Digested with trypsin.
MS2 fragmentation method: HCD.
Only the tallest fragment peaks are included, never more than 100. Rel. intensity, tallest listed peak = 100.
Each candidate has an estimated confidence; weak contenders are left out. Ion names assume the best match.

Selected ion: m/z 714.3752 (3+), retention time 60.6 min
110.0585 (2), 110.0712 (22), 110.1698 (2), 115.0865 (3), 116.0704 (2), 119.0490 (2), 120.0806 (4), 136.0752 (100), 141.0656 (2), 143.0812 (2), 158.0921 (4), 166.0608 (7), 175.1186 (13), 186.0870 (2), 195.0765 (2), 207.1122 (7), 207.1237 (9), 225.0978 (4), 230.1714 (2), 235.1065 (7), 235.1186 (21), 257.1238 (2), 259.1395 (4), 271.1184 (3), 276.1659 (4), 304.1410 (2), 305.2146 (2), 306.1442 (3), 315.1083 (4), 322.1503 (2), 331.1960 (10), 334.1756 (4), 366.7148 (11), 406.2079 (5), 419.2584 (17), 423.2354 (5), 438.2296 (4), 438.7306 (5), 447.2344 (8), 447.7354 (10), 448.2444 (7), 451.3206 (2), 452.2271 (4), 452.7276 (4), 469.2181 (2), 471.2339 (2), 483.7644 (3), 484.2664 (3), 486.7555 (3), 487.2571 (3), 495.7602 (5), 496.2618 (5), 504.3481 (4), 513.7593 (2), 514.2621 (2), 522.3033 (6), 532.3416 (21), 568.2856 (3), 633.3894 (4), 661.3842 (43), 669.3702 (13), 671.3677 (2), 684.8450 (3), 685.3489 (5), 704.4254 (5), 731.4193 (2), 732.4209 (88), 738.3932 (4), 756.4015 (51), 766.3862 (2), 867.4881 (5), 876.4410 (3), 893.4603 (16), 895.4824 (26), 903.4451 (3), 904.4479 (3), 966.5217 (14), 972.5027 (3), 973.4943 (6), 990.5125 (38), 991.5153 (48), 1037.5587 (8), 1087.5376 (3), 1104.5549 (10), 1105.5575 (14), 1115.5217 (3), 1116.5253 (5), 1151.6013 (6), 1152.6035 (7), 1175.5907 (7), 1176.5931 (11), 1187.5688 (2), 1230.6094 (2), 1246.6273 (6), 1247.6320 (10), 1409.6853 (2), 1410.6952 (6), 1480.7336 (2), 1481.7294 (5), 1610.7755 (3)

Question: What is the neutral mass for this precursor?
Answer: 2140.104 Da. Working: subtract the proton mass 1.00728 from the m/z, then multiply by 3.

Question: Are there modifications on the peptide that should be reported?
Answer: Yes. Present: a TMTpro tag on the N-terminus.

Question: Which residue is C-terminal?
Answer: The residue is arginine (R).

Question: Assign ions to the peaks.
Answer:
imm H: 110.0712
internal-AA-CO: 115.0865
imm F: 120.0806
imm Y: 136.0752
internal-AA: 143.0812
y1-NH3: 158.0921
y1: 175.1186
internal-AN: 186.0870
internal-AY-CO: 207.1122
internal-PH-CO: 207.1237
internal-HS: 225.0978
internal-AY: 235.1065
internal-PH: 235.1186
internal-AAN: 257.1238
y2-NH3: 259.1395
y2: 276.1659
internal-PHS-H2O: 304.1410
whole tag: 305.2146
internal-AYA: 306.1442
internal-PHS: 322.1503
internal-SFV: 334.1756
y3-NH3: 406.2079
b1: 419.2584
y3: 423.2354
y7-H2O²⁺: 438.2296
y7²⁺: 447.2344
internal-PHSF: 469.2181
internal-HSFV: 471.2339
y8-H2O²⁺: 486.7555
y8-H2O²⁺ M+1: 487.2571
y8²⁺: 495.7602
y8²⁺ M+1: 496.2618
a2: 504.3481
y4: 522.3033
b2: 532.3416
internal-PHSFV: 568.2856
a3: 633.3894
b3: 661.3842
y5: 669.3702
b10-NH3²⁺: 684.8450
b10-NH3²⁺ M+1: 685.3489
a4: 704.4254
b4: 732.4209
y6-H2O: 738.3932
y6: 756.4015
a5: 867.4881
y7-NH3: 876.4410
y7: 893.4603
b5: 895.4824
b6: 966.5217
y8-H2O: 972.5027
y8-NH3: 973.4943
y8: 990.5125
b7: 1037.5587
y9-NH3: 1087.5376
y9: 1104.5549
b8: 1151.6013
b8 M+1: 1152.6035
y10: 1175.5907
y11: 1246.6273
y12: 1409.6853
y13: 1480.7336

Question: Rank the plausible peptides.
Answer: (tmtpro)-NLEAYAANPHSFVFTR [firm]